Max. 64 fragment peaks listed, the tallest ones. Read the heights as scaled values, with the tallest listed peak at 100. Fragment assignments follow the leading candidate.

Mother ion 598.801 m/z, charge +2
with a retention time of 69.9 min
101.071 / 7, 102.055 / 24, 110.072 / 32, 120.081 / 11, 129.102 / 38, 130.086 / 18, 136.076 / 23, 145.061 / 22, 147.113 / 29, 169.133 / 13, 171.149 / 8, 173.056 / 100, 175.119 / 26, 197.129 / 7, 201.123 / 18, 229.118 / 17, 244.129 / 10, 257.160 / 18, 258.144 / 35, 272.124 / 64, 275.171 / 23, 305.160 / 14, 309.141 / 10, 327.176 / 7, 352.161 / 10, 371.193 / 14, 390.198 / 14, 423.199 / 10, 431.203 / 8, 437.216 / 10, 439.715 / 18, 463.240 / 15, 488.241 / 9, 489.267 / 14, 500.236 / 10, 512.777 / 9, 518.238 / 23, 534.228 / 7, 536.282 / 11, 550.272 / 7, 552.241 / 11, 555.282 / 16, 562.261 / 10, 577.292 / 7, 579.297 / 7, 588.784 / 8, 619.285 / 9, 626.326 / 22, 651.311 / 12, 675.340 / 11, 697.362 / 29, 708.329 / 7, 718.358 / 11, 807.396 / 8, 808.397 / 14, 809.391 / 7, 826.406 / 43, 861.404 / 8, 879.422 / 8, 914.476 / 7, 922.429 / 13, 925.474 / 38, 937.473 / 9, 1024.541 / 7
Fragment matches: y1 +K = 147.11 | y2 +Q = 275.17 | y3 +D = 390.20 | y4 +V = 489.27 | y5 +H = 626.33 | y6 +A = 697.36 | y7 +E = 826.41 | y8 +V = 925.47 | y8(2+) = 463.24 | y9 +V = 1024.54 | y9(2+) = 512.78 | b1 +(carb)-E = 173.06 | b2 +V = 272.12 | b3 +V = 371.19 | b4 +E = 500.24 | b6 +AH = 708.33 | b7 +V = 807.40 | b8 +D = 922.43 | y1-H2O = 129.10 | y1-NH3 = 130.09 | y2-H2O = 257.16 | y2-NH3 = 258.14 | y7-H2O = 808.40 | a1 = 145.06 | a2 = 244.13 | int. VE-CO = 201.12 | int. VE = 229.12 | int. HVD = 352.16 | int. AHVD = 423.20 | int. VEAH = 437.22 | immonium Q = 101.07 | immonium E = 102.06 | immonium H = 110.07
Candidate sequences:
#1 (carb)-EVVEAHVDQK | 99%
Chemical formula: C50H81N15O19
Intensity explained: 69%
Cleavages seen: 9 of 9
Source protein: Glutamine amidotransferase-like class 1 domain-containing protein 3, mitochondrial (GATD3, P0DPI2)
Location: 224-233
Protein's organism: Homo sapiens
Stretches of unproven order: none

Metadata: The sample was taken from Homo sapiens. Conditions of this sample: material: cell line; strain: KURAMOCHI. The protease here was trypsin. MS2 fragmentation method: HCD.